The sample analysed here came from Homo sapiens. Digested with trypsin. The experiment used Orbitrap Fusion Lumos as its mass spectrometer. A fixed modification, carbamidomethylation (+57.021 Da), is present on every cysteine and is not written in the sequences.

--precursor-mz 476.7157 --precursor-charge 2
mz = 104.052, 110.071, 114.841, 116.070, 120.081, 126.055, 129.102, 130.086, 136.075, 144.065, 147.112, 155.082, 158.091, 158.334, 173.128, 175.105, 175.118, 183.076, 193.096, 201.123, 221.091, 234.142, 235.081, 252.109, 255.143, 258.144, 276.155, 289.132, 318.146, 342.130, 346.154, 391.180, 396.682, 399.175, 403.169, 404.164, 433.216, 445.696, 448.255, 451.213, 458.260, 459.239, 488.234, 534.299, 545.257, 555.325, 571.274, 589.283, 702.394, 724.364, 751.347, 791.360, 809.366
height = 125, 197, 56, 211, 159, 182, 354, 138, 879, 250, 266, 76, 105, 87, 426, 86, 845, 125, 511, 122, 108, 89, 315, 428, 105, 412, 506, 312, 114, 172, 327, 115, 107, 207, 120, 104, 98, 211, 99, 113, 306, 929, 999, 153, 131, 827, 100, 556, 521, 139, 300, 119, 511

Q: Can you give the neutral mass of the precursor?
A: Take the m/z, subtract 1.00728, multiply what remains by 2, and you get 951.417 Da.

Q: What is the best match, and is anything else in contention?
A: [+42.0106]-TGYTPDEK
ID confidence: 0.99
Other possibilities: none found

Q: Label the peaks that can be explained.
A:
  116.070 a1
  129.102 y1-H2O
  130.086 y1-NH3
  136.075 immonium Y
  144.065 b1
  147.112 y1
  183.076 b2-H2O
  258.144 y2-H2O
  276.155 y2
  342.130 internal PDE
  391.180 y3
  488.234 y4
  571.274 y5-H2O
  589.283 y5
  791.360 y7-H2O
  809.366 y7

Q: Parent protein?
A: NADH dehydrogenase [ubiquinone] 1 beta subcomplex subunit 6 (NDUFB6, O95139), residues 2 to 9.